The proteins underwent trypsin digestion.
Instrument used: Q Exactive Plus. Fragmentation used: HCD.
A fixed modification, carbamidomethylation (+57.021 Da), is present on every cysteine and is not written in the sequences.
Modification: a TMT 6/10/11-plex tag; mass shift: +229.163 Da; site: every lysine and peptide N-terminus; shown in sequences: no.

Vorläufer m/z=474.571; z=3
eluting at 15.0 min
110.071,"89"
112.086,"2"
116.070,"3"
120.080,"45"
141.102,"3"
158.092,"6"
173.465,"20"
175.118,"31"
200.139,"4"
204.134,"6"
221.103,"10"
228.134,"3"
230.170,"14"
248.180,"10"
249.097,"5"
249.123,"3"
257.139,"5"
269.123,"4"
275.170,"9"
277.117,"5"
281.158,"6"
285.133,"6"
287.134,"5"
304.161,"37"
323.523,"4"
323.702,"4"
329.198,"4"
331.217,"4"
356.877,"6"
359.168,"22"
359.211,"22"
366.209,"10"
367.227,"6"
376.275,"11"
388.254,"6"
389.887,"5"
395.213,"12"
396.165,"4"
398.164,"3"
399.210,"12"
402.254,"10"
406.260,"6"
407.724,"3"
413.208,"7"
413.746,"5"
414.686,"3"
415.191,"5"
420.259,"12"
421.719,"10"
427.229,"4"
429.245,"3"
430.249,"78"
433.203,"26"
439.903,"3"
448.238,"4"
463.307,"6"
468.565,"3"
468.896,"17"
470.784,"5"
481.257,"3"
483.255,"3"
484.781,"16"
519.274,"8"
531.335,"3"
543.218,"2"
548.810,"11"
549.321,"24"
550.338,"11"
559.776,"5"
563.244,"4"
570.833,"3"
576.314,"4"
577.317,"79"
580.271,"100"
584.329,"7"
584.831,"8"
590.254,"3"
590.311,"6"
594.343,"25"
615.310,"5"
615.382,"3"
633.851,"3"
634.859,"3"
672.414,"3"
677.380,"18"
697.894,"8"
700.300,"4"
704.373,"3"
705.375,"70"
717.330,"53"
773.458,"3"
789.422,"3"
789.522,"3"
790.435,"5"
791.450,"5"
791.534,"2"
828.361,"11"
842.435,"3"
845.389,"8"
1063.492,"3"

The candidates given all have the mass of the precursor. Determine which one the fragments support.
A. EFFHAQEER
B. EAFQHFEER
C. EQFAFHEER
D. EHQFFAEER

B
Matched b and y ions by option: 6 for A, 15 for B, 9 for C and 6 for D.

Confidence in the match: 99%
Assigned peaks:
580.271,y4
110.071,H immonium
577.317,b3
430.249,b2
705.375,b4
717.330,y5
120.080,F immonium
304.161,y2
175.118,y1
433.203,y3
549.321,a3
359.168,y5^2
359.211,b1
677.380,a4
468.896,p-NH3^3
230.170,tag ion
828.361,y6-NH3
402.254,a2
421.719,b5^2
845.389,y6
413.208,b5-NH3^2
285.133,int HF
158.092,y1-NH3
257.139,int HF-CO
415.191,y3-H2O
277.117,int FE
287.134,y2-NH3
559.776,b7^2
563.244,y4-NH3
331.217,a1
700.300,y5-NH3
842.435,b5
249.123,int FE-CO
414.686,y6-NH3^2
1063.492,y8
468.565,p-H2O^3
543.218,int HFEE
112.086,R-NH3 immonium